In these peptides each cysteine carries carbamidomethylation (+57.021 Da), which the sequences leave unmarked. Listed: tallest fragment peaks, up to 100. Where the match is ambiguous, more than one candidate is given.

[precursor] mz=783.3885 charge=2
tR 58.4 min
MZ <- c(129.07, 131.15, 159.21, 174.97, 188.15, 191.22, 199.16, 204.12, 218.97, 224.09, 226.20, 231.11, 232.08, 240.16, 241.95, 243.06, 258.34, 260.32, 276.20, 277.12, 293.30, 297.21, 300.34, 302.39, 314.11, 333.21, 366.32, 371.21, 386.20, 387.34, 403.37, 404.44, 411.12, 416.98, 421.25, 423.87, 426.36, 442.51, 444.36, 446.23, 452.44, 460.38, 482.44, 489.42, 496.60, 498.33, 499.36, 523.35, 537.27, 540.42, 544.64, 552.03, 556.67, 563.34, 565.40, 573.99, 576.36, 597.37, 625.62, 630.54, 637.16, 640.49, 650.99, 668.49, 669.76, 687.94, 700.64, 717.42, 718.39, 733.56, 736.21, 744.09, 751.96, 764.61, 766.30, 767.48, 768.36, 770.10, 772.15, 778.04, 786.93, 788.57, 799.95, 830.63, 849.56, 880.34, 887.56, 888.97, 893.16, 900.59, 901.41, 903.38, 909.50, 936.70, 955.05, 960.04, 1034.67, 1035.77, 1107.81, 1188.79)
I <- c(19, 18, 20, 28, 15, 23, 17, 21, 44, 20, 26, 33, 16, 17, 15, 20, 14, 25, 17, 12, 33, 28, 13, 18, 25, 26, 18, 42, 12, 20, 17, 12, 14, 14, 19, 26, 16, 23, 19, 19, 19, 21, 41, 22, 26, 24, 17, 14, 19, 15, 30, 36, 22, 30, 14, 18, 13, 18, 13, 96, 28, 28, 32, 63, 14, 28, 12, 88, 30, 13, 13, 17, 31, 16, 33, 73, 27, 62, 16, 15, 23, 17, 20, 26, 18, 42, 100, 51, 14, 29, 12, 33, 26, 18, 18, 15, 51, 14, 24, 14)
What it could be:
1) AFGQQFGLSPEQTR: confident
Modifications: none
Molecular formula: C69H104N20O22
Calculated mass: 1564.7634 Da
Error: -0.6 ppm
Bond coverage: 6 of 13
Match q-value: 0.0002
Precursor neutral mass: 1564.762 Da
Fragment assignments: 191.22: a2 | 218.97: b2 | 258.34: b3-H2O or y2-H2O | 276.20: b3 or y2 | 387.34: b4-NH3 or y3-NH3 | 444.36: y8(2+) | 630.54: y5 | 717.42: y6 | 830.63: y7 | 849.56: b8 | 887.56: y8 | 936.70: b9 | 1034.67: y9 | 1035.77: y9 13C

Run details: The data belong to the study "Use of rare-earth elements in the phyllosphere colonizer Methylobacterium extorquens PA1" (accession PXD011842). The sample analysed here came from Methylorubrum extorquens PA1. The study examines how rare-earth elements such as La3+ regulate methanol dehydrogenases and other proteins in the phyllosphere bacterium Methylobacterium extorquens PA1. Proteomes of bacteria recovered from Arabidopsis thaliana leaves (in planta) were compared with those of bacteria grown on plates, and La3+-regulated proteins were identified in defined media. The sample: strain: PA1; material: bacterial cells. Protease: trypsin. Instrument and fragmentation method: Orbitrap Fusion, HCD. MS2 resolution: low (0.5 m/z tolerance).